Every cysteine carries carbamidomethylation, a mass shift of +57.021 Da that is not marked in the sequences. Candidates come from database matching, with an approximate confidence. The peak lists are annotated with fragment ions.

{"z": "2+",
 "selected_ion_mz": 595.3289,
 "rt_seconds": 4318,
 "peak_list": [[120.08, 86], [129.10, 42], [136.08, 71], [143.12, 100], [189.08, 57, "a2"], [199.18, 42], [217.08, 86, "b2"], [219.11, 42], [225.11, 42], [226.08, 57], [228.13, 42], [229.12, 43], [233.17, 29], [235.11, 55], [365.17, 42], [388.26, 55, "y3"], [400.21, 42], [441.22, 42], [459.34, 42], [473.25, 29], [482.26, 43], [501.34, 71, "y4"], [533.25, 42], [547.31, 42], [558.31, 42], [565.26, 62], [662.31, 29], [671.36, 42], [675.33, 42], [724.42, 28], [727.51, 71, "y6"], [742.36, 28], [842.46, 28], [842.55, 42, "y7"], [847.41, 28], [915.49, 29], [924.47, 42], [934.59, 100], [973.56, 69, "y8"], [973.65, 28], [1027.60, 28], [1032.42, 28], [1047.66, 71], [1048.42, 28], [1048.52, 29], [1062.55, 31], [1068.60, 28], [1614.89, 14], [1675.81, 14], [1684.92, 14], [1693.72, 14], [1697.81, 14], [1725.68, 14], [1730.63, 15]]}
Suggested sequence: SEMDILLQLK [0.99]
Modified residues: none | Elemental formula: C52H92N12O17S | Monoisotopic mass: 1188.6424 Da | Share of listed intensity explained: 20% | Bonds covered: 5 of 9 | Observed mass: 1188.643 Da

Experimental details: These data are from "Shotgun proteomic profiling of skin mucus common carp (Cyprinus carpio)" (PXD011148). The sample material stems from Cyprinus carpio. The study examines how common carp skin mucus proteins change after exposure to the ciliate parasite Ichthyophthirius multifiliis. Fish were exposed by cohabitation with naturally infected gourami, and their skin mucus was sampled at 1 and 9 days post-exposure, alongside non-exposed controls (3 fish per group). Experimental condition: material: skin mucus; treatment: Ichthyophthirius multifiliis exposure by cohabitation; time: 1 day post-exposure; group: exposed 1 day. Proteolysis was carried out with trypsin. Note that the instrument was TripleTOF 5600.